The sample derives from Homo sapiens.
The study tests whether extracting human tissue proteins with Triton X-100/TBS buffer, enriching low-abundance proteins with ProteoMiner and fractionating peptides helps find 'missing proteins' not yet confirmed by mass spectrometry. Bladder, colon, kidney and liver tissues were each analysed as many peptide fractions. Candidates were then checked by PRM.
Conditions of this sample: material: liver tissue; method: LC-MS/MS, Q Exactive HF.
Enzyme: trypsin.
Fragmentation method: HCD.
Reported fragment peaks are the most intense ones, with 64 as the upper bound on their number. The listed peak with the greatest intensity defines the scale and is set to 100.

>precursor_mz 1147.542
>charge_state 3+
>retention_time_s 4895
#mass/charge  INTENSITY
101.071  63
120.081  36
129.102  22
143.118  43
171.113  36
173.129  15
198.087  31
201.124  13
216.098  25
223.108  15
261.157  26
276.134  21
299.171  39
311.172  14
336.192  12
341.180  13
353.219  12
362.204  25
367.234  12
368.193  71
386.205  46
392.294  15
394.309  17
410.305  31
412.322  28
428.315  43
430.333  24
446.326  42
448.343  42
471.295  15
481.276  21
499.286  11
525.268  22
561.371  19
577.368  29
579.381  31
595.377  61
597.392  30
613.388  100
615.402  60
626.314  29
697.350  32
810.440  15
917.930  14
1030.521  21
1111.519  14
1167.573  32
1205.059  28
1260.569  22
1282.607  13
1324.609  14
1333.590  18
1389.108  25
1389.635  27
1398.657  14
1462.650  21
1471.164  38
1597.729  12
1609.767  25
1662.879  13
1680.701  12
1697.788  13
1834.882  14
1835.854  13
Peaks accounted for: 261.157 y2; 362.204 y3; 525.268 y4; 626.314 y5; 697.350 y6; 810.440 y7; 1030.521 y9; 1167.573 y10; 1282.607 y11; 1697.788 y14; 917.930 y15^2; 1205.059 y21^2; 1333.590 y23^2; 1471.164 y25^2; 171.113 b2; 299.171 b3; 386.205 b4; 499.286 b5; 129.102 y1-H2O; 1260.569 y22-NH3^2; 1324.609 y23-H2O^2; 1389.108 y24-NH3^2; 1462.650 y25-NH3^2; 368.193 b4-H2O; 481.276 b5-H2O; 1398.657 b25-H2O^2; 143.118 a2; 471.295 a5; 173.129 int(SI-CO); 198.087 int(QS-H2O); 201.124 int(SI); 216.098 int(QS); 276.134 int(FQ); 101.071 Q immonium; 120.081 F immonium
Sequences that fit:
- GLQSIFQEQGMAESVHTWQDHGYLATYTNK with an M+1 precursor - 0.90
Mods: none | Elemental formula: C152H223N41O49S | Matched intensity: 54% | Protein: Spermine synthase (SMS, P52788) | Position in protein: 25-54 | Species: Homo sapiens | Neutral mass: 3439.604 Da (M+1 peak) | Order not fixed by the main ion series: G1-L2, F6-Q7, E8-Q9, G10-V15, T17-Q19, G22-Y23, N29-K30